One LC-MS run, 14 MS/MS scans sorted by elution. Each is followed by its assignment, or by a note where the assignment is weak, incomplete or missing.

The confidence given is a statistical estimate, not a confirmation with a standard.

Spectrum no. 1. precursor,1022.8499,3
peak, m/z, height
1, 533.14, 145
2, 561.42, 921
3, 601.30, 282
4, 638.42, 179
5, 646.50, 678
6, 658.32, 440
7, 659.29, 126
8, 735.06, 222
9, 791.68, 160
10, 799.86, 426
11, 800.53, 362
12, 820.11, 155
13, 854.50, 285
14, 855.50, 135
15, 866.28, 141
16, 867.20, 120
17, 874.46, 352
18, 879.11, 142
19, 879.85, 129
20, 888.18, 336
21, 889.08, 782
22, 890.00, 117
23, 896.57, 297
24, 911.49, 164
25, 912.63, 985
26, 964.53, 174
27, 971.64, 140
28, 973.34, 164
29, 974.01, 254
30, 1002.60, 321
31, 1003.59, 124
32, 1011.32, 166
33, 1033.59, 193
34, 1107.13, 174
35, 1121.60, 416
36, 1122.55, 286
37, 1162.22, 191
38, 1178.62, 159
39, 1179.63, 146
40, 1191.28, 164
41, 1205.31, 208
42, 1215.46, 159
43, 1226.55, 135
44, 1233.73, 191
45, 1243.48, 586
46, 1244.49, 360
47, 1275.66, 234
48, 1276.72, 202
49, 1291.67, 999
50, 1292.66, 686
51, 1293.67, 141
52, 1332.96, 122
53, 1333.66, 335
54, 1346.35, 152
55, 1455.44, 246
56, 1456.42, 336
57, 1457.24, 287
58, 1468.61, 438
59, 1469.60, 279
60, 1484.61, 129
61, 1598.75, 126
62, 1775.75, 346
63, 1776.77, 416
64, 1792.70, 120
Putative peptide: [TMT6plex]-GDRGENGSP[Oxidation]GAPGAP[Oxidation]GHP[Oxidation]GPP[Oxidation]GPVGPAGK[TMT6plex]
Chance of being right: 55%
Next best: [TMT6plex]-GDRGENGSPGAP[Oxidation]GAP[Oxidation]GHP[Oxidation]GPP[Oxidation]GPVGPAGK[TMT6plex] [5%]
Precursor neutral mass: 3065.528 Da
Interpreted peaks, taking the likeliest candidate:
561.42: y10++
601.30: y4+
646.50: y12++
658.32: y5+
659.29: y5+ 13C
735.06: b14++ or y14-NH3++
791.68: b15++ or y15-NH3++
799.86: y15++
820.11: b16++
854.50: y7+
855.50: y7+ 13C
879.85: b17-NH3++ or b17-H2O++
888.18: b17++
911.49: y8+
912.63: y18++
964.53: b19-H2O++
973.34: b19++
1107.13: b22++
1121.60: y10+
1122.55: y10+ 13C
1162.22: y24++
1178.62: y11+
1179.63: y11+ 13C
1205.31: b24++
1226.55: y25++ or b11-NH3+
1233.73: b25++
1243.48: b11+
1244.49: b11+ 13C
1291.67: y12+
1292.66: y12+ 13C
1333.66: y27++
1346.35: b28++
1468.61: b14+
1469.60: b14+ 13C
1598.75: y15+
1775.75: b17+
1776.77: b17+ 13C

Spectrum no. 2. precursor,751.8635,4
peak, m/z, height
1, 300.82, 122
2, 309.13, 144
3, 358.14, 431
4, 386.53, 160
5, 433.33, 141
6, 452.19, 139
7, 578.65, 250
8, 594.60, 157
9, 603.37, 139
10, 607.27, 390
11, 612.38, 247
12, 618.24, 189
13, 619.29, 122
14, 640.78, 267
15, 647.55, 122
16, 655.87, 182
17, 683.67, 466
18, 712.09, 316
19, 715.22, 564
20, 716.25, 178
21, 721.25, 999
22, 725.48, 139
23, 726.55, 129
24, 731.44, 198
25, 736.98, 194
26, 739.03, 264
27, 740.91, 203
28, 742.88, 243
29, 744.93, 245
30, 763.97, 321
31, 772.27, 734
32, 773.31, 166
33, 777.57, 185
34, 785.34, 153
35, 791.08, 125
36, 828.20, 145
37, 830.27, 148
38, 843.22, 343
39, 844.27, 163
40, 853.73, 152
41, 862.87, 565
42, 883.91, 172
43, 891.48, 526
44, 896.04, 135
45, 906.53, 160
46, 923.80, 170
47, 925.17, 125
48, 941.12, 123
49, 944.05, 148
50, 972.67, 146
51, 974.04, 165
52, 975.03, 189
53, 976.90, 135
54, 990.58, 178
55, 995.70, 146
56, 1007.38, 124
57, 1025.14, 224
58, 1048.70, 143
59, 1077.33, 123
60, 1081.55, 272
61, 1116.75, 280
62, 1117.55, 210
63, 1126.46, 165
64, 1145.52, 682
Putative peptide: [TMT6plex]-QGPSGASGERGPP[Oxidation]GPM[Oxidation]GPP[Oxidation]GLAGPP[Oxidation]GESGR
Chance of being right: 20%
Next best: [TMT6plex]-QGPSGASGERGPP[Oxidation]GP[Oxidation]MGPP[Oxidation]GLAGPP[Oxidation]GESGR [15%]
Precursor neutral mass: 3003.425 Da
Interpreted peaks, taking the likeliest candidate:
358.14: b1+
607.27: b11++
612.38: y13++
618.24: y6+
640.78: y14++
655.87: b12++
712.09: y22+++ or b13++
715.22: y7+
716.25: y7+ 13C
740.91: b14++
772.27: y8+
773.31: y8+ 13C
843.22: y9+
844.27: y9+ 13C
862.87: b16++
891.48: b17++
925.17: y20++
1025.14: b20++
1081.55: b21++
1126.46: y12+
1145.52: b23++

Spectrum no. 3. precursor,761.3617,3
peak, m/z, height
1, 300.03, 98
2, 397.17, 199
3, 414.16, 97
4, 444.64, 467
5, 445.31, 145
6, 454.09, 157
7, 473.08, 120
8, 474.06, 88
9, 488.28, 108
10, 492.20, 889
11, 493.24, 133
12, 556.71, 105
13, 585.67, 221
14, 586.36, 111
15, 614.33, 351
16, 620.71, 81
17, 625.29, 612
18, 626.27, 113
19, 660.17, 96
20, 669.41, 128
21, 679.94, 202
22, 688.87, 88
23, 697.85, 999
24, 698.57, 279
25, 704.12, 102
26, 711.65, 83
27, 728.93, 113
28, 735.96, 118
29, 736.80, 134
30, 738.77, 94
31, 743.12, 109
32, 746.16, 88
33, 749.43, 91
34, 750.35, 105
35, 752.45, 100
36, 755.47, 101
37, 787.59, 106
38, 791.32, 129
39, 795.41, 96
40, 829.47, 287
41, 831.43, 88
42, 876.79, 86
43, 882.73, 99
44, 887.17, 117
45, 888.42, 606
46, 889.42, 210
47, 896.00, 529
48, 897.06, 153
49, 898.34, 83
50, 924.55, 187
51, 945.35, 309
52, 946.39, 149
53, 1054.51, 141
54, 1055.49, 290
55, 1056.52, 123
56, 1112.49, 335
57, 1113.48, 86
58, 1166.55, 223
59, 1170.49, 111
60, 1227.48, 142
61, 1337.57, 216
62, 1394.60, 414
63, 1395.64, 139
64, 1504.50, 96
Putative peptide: [TMT6plex]-GPP[Oxidation]GAP[Oxidation]GEMGPQGPP[Oxidation]GEP[Oxidation]GFR
Chance of being right: 70%
Next best: none
Precursor neutral mass: 2281.063 Da
Interpreted peaks:
444.64: y8++
492.20: y4+
493.24: y4+ 13C
556.71: b10++
585.67: y11++
614.33: y12++
625.29: b5+
626.27: b5+ 13C
660.17: y6-H2O+ or b12-H2O++
669.41: b12++
679.94: y13++
688.87: b13-H2O++
697.85: b13++
746.16: b14++
755.47: precursor-H2O+++
791.32: y7+
795.41: b7+
829.47: y16++
831.43: b16++
888.42: y8+
889.42: y8+ 13C
896.00: b17++
924.55: b8+
945.35: y9+
946.39: y9+ 13C
1054.51: b20++
1055.49: b9+
1056.52: b9+ 13C
1112.49: b10+
1113.48: b10+ 13C
1170.49: y11+
1227.48: y12+
1337.57: b12+
1394.60: b13+
1395.64: b13+ 13C

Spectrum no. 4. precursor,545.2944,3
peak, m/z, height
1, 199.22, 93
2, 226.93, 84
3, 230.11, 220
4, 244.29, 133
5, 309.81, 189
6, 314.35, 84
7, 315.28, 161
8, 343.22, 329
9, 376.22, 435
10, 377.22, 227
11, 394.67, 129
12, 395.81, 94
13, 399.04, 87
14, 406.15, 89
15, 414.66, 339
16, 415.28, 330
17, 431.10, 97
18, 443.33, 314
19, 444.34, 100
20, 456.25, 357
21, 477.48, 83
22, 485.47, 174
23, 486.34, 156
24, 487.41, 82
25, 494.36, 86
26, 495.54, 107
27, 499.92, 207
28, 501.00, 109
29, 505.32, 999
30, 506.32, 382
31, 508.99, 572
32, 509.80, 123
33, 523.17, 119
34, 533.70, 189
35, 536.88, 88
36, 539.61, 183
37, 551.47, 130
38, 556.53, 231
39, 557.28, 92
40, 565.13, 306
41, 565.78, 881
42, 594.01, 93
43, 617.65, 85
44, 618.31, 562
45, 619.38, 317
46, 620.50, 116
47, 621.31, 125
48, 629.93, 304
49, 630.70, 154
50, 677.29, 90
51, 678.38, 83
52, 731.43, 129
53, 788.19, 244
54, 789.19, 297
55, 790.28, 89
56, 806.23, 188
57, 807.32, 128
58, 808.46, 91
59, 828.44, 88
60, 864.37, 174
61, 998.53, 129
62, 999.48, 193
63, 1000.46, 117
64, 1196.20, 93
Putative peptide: EC[Carbamidomethyl]QSLRLELEK[TMT6plex]
Chance of being right: 95%
Next best: none
Taxon: Homo sapiens
Precursor neutral mass: 1632.861 Da
Interpreted peaks:
309.81: b5++ or y3++
376.22: y1+
431.10: y5++
499.92: b8-H2O++ or y6-H2O++
505.32: y2+
506.32: y2+ 13C
508.99: y6++ or b8++
539.61: precursor-H2O+++
556.53: b9-H2O++ or y7-H2O++
565.13: b9++ or y7++
618.31: y3+ or b5+
629.93: b10++

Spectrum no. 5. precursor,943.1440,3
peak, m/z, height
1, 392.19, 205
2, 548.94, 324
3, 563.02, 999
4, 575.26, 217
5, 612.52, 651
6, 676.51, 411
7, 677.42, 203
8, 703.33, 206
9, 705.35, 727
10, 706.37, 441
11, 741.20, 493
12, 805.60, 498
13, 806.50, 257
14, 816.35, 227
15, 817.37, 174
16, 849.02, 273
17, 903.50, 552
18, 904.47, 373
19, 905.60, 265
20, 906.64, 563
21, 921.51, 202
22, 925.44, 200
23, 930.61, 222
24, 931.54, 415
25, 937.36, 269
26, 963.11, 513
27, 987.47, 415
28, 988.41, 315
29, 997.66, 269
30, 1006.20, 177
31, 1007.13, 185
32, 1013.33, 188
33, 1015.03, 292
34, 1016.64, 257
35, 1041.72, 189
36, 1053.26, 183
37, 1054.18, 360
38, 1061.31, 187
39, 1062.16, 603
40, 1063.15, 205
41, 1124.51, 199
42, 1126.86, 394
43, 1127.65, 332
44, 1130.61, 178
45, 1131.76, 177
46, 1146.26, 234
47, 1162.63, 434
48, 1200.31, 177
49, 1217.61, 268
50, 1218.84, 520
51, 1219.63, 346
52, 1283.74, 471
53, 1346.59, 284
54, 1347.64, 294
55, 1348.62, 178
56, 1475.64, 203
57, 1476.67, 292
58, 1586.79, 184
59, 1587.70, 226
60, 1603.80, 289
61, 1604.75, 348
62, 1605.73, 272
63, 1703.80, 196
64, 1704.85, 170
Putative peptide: [TMT6plex]-SYGPAPGAGHVQEESN[Deamidated]LSLQALESR
Chance of being right: 50%
Next best: [TMT6plex]-SYGPAPGAGHVQ[Deamidated]EESNLSLQALESR [40%]
Taxon: Homo sapiens
Precursor neutral mass: 2826.410 Da
Interpreted peaks, taking the likeliest candidate:
563.02: b10++
575.26: y5+
612.52: b11++
676.51: b12++
703.33: y6+
705.35: b5+
741.20: b13++
805.60: b14++
816.35: y7+
849.02: b15++
903.50: y8+
904.47: y8+ 13C
906.64: b16++
930.61: b8+
937.36: precursor-H2O+++
963.11: b17++
987.47: b9+
988.41: b9+ 13C
997.66: b18-H2O++
1013.33: y19++
1016.64: y9+
1054.18: b19-H2O++
1062.16: y20++
1124.51: b10+
1126.86: b20++
1146.26: y22++
1162.63: b21++
1283.74: b23++
1347.64: y12+
1348.62: y12+ 13C
1476.67: y13+
1586.79: y14-H2O+
1587.70: y14-NH3+
1604.75: y14+
1605.73: y14+ 13C
1703.80: y15+
1704.85: y15+ 13C

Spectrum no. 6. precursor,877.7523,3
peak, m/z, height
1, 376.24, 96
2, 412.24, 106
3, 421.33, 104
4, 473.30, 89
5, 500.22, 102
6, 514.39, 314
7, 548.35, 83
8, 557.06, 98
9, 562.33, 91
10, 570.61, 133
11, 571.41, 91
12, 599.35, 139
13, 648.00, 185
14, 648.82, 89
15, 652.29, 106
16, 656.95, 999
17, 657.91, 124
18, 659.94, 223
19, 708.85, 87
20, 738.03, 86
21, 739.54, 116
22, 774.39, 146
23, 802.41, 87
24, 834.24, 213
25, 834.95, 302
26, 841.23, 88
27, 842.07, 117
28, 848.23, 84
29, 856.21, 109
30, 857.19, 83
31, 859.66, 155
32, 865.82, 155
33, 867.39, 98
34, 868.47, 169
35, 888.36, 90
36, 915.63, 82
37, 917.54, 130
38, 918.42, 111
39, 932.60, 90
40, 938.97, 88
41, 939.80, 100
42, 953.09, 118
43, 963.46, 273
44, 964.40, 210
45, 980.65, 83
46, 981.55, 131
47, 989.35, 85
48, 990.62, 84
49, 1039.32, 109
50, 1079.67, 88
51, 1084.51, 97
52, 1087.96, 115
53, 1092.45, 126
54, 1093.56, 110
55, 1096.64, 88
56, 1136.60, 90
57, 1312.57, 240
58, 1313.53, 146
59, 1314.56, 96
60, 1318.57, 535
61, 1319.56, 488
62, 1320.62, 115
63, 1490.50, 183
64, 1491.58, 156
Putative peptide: [TMT6plex]-ESGHSNWLGDPEEPLTGFSWR selected as M+1
Chance of being right: 85%
Next best: none
Taxon: Homo sapiens
Precursor neutral mass: 2630.235 Da (M+1 peak)
Interpreted peaks:
421.33: b6++
514.39: b7++
599.35: b9++
652.29: y5+
656.95: b10++
659.94: y11++
802.41: y14++
834.24: b13++
963.46: y8+
964.40: y8+ 13C
1092.45: y9+
1093.56: y9+ 13C
1136.60: y20++
1312.57: b10+
1313.53: b10+ 13C
1318.57: y11+
1319.56: y11+ 13C
1490.50: y13+
1491.58: y13+ 13C

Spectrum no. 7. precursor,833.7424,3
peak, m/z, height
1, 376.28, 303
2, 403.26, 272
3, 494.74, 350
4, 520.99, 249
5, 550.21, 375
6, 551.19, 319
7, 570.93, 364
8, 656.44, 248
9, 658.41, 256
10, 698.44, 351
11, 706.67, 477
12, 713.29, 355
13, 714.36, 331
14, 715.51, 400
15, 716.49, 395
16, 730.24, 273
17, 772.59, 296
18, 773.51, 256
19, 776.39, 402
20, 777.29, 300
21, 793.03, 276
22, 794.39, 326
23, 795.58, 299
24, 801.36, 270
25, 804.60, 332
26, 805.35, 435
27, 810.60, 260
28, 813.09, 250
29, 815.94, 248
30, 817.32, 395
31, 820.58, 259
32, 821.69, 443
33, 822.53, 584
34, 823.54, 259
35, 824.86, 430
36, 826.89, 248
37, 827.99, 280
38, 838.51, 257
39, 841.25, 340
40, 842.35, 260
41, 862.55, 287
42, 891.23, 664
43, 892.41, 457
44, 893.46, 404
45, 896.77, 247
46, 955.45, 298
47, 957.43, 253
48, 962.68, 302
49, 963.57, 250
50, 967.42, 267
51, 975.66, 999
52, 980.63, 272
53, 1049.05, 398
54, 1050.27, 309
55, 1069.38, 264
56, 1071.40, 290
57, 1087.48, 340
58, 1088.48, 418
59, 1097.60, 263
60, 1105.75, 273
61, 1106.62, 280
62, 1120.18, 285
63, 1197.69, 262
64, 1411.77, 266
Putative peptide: [TMT6plex]-DAC[Carbamidomethyl]TVDPVTNQNLQ[Deamidated]YFLDR
Chance of being right: 55%
Next best: [TMT6plex]-DAC[Carbamidomethyl]TVDPVTNQN[Deamidated]LQYFLDR [30%]; [TMT6plex]-DAC[Carbamidomethyl]TVDPVTNQ[Deamidated]NLQYFLDR [10%]
Taxon: Homo sapiens
Precursor neutral mass: 2498.205 Da
Interpreted peaks, taking the likeliest candidate:
403.26: y3+
550.21: y4+
656.44: y10++
713.29: y5+
776.39: b5+
805.35: y13++
820.58: b13-H2O++
827.99: precursor-H2O+++
842.35: y6+
862.55: y14++
891.23: b6+
892.41: b6+ 13C
955.45: y7+
962.68: y16++
975.66: b15++
1049.05: b16++
1087.48: b8+
1105.75: b17++

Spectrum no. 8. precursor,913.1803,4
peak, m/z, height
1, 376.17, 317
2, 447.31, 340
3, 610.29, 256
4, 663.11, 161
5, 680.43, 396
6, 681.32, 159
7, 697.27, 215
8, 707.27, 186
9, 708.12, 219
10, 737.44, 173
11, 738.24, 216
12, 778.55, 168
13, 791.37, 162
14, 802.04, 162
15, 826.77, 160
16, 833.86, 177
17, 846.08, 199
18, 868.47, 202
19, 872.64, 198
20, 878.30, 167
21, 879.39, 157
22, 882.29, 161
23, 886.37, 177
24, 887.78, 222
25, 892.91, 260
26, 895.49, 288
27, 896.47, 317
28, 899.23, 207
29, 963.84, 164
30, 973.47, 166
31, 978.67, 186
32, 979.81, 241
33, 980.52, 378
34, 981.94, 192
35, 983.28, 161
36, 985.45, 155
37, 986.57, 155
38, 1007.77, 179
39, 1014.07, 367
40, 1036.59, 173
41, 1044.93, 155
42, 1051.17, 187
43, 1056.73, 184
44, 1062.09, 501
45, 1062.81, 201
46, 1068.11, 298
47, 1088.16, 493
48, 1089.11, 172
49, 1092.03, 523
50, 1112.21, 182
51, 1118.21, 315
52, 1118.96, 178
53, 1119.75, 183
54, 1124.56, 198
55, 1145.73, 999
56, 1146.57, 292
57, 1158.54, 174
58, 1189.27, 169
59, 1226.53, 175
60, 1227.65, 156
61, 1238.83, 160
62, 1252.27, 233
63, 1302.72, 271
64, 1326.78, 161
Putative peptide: [TMT6plex]-AAFFVTLDETEEGYRSEDPDTSM[Oxidation]DSYAK[TMT6plex] selected as M+1
Chance of being right: 35%
Next best: none
Precursor neutral mass: 3648.692 Da (M+1 peak)
Interpreted peaks:
376.17: y1+
447.31: y2+
610.29: y3+
680.43: y10++
697.27: y4+
1088.16: b17++
1145.73: b18++

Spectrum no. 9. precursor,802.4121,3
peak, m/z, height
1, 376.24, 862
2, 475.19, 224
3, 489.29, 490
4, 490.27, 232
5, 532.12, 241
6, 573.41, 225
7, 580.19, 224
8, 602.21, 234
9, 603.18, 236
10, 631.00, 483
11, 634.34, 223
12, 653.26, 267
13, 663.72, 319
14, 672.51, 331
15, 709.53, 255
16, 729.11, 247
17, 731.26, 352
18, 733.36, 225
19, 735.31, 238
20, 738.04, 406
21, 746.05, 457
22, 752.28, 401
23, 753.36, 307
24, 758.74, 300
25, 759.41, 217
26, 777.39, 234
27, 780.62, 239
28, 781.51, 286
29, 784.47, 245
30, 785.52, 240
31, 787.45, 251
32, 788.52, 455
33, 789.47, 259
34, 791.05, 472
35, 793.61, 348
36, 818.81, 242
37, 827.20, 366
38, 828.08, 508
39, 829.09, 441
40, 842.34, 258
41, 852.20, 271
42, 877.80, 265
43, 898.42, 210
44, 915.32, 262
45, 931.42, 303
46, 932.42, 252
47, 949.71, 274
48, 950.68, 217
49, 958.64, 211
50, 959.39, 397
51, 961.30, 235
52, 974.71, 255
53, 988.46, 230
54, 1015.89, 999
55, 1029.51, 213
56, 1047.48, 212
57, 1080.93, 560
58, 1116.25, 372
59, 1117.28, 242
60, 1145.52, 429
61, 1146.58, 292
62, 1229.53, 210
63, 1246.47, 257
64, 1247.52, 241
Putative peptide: EQAPNLVYMVTGNPASDEIK[TMT6plex]
Chance of being right: 90%
Next best: none
Taxon: Homo sapiens
Precursor neutral mass: 2404.214 Da
Interpreted peaks:
376.24: y1+
489.29: y2+
573.41: b10++
631.00: y10++
653.26: b6+
709.53: b13++
733.36: y4+
735.31: b7-NH3+
746.05: y12++
752.28: b7+
784.47: b15-H2O++
793.61: b15++
827.20: y13++
898.42: b8-NH3+
915.32: b8+
959.39: b18++
988.46: y7+
1015.89: b19++
1029.51: b9-NH3+
1145.52: b10+
1146.58: b10+ 13C
1246.47: b11+
1247.52: b11+ 13C

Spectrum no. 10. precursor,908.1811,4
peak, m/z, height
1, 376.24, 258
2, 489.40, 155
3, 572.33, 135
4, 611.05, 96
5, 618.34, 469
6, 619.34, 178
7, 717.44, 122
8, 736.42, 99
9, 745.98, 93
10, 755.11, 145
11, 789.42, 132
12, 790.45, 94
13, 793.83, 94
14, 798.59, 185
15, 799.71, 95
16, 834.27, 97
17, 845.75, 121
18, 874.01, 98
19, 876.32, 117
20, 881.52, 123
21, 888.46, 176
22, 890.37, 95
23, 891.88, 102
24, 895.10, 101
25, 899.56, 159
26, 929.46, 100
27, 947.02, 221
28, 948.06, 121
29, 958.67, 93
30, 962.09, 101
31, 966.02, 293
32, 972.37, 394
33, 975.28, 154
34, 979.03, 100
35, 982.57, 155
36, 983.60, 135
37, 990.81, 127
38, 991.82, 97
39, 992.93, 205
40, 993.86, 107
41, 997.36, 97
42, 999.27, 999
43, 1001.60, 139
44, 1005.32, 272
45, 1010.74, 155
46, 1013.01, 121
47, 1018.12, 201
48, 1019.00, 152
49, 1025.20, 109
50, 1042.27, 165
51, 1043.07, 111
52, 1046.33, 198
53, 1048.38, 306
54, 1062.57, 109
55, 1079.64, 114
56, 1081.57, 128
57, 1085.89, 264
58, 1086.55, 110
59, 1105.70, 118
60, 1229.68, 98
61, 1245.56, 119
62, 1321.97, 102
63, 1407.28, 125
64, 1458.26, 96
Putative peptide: C[Carbamidomethyl]FGFVTYSNVEEADAAMAASPHAVDGNTVELK[TMT6plex]
Chance of being right: 90%
Next best: none
Taxon: Homo sapiens
Precursor neutral mass: 3628.695 Da
Interpreted peaks:
376.24: y1+
489.40: y2+
611.05: b5+
618.34: y3+
619.34: y3+ 13C
717.44: y4+
755.11: y12++
798.59: y13++
881.52: b16++
890.37: y24+++
947.02: b17++
982.57: b18++
1018.12: b19++
1048.38: a9+
1086.55: y8-H2O+

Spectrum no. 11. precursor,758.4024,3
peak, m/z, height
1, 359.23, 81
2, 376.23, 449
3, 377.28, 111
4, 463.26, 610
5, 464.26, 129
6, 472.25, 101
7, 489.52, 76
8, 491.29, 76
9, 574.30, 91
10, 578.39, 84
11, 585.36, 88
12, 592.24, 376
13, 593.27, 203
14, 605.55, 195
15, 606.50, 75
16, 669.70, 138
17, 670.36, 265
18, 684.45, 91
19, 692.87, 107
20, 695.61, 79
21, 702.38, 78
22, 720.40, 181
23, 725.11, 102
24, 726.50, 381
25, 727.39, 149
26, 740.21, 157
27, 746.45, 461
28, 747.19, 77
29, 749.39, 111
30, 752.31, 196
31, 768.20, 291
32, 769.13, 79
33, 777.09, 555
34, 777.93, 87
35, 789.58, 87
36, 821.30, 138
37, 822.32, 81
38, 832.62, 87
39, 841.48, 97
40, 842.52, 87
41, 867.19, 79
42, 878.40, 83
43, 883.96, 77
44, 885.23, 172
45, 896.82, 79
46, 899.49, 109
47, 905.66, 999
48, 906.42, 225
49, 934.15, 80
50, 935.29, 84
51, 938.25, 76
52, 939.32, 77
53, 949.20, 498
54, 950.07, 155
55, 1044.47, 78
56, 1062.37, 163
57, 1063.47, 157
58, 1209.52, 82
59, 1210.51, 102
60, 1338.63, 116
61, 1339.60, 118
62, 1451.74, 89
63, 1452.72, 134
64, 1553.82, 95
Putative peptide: none found
Precursor neutral mass: 2272.185 Da

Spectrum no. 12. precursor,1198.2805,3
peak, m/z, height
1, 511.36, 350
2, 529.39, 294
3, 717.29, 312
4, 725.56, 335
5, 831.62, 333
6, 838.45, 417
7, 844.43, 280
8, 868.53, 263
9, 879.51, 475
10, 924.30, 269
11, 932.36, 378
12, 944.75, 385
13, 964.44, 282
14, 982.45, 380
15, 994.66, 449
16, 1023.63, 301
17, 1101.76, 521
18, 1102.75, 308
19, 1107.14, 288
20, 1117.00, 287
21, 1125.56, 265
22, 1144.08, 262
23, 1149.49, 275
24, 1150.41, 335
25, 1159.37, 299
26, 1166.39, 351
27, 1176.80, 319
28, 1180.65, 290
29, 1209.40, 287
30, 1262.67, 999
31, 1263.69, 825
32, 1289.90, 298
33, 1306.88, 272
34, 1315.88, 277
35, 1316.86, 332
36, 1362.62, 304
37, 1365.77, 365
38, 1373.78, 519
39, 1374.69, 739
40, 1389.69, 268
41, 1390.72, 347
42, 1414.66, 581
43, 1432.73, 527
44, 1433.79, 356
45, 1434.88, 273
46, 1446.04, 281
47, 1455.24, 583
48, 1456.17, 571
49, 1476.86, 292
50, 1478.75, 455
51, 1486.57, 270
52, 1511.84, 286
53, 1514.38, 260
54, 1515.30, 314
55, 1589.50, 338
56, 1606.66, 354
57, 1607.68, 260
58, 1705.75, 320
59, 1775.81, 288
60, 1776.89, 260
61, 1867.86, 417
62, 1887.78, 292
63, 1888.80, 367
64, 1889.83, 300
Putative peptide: [TMT6plex]-FETN[Deamidated]PEDSPADQTLIVQSQPVEVIYDAK[TMT6plex]
Chance of being right: 30%
Next best: [TMT6plex]-FETNPEDSPADQTLIVQSQ[Deamidated]PVEVIYDAK[TMT6plex] [30%]; [TMT6plex]-FETNPEDSPADQ[Deamidated]TLIVQSQPVEVIYDAK[TMT6plex] [15%]; [TMT6plex]-FETNPEDSPADQTLIVQ[Deamidated]SQPVEVIYDAK[TMT6plex] [5%]
Precursor neutral mass: 3591.820 Da
Interpreted peaks, taking the likeliest candidate:
725.56: y4+
838.45: y5+
879.51: b14-H2O++
944.75: b15++
994.66: b16++
1150.41: b8+
1166.39: b19++
1262.67: y9+
1263.69: y9+ 13C
1390.72: y10+
1775.81: b14+
1776.89: b14+ 13C

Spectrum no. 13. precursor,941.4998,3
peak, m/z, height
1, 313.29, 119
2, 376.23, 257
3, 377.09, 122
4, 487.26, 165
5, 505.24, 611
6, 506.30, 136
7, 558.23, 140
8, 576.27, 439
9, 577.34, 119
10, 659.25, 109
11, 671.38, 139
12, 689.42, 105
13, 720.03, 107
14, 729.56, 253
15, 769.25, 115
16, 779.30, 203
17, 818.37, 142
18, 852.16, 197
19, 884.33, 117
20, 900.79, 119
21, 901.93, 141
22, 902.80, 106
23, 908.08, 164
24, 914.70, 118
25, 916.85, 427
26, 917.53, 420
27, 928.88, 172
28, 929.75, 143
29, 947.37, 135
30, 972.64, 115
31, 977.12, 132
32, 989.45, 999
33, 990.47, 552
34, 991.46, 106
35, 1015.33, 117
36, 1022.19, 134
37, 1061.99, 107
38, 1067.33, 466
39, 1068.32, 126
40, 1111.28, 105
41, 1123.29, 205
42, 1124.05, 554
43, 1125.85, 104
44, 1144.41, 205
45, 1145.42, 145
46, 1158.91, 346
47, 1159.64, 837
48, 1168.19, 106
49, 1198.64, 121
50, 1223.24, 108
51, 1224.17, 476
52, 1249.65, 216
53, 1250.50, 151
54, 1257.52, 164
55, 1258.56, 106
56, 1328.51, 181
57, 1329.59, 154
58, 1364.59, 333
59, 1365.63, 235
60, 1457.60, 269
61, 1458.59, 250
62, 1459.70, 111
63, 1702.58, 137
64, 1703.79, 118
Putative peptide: [TMT6plex]-TYLGDPIPYDPQ[Deamidated]ITAEELAEK[TMT6plex]
Chance of being right: 75%
Next best: [TMT6plex]-TYLGDPIPYDPQITAEELAEK[TMT6plex] selected as M+1 [10%]
Taxon: Homo sapiens
Precursor neutral mass: 2821.478 Da
Interpreted peaks, taking the likeliest candidate:
376.23: y1+
487.26: y2-H2O+
505.24: y2+
506.30: y2+ 13C
558.23: y3-H2O+
576.27: y3+
577.34: y3+ 13C
671.38: y4-H2O+
689.42: y4+
779.30: b5+
818.37: y5+
917.53: y14++
947.37: y6+
989.45: b7+
990.47: b7+ 13C
1067.33: b17++
1124.05: b18++
1159.64: b19++
1224.17: b20++
1249.65: b9+
1250.50: b9+ 13C
1364.59: b10+
1365.63: b10+ 13C

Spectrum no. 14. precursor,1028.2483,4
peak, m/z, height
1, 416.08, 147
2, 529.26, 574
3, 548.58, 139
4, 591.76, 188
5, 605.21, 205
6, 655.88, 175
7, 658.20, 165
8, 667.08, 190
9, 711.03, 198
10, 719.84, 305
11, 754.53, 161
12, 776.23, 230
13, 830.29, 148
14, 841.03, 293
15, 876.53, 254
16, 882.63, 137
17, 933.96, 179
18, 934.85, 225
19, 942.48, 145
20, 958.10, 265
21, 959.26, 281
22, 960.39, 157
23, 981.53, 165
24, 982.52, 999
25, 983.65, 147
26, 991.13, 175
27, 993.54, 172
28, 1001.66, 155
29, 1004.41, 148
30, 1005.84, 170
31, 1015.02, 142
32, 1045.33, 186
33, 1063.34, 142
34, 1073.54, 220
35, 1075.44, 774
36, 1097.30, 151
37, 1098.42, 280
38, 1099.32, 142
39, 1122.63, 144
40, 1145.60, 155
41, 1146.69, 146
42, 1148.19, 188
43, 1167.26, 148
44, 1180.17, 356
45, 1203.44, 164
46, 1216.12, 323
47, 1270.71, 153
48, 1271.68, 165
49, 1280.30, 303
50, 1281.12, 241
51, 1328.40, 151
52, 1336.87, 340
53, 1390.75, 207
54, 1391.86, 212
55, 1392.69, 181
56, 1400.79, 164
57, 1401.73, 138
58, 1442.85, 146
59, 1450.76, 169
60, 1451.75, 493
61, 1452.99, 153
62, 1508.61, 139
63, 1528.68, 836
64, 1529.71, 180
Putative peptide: [TMT6plex]-EIGEATEHLTQLEADLTDVQDEN[Deamidated]FNANHALSGLER
Chance of being right: 30%
Next best: [TMT6plex]-EIGEATEHLTQLEADLTDVQDENFNAN[Deamidated]HALSGLER [25%]; [TMT6plex]-EIGEATEHLTQLEADLTDVQ[Deamidated]DENFNANHALSGLER [20%]; [TMT6plex]-EIGEATEHLTQLEADLTDVQDENFN[Deamidated]ANHALSGLER [10%]
Taxon: Homo sapiens
Precursor neutral mass: 4108.964 Da
Interpreted peaks, taking the likeliest candidate:
529.26: b3+
655.88: b10++
658.20: b4+
719.84: b11++
830.29: b6+
841.03: b13++
876.53: b14++
882.63: y8+
933.96: b15++
958.10: y17++
1098.42: b18++
1122.63: y20++ or b28+++
1148.19: b19++
1180.17: y21++
1280.30: y23++
1336.87: y24++
1391.86: b23++ or y25-H2O++
1400.79: y25++

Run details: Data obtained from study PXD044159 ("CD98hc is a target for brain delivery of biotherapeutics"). The material is from Homo sapiens. Cleavage enzyme: trypsin. The mass spectrometer used was Orbitrap Fusion, with CID as the fragmentation method. Fragments were measured at unit resolution, so match them within 0.5 m/z.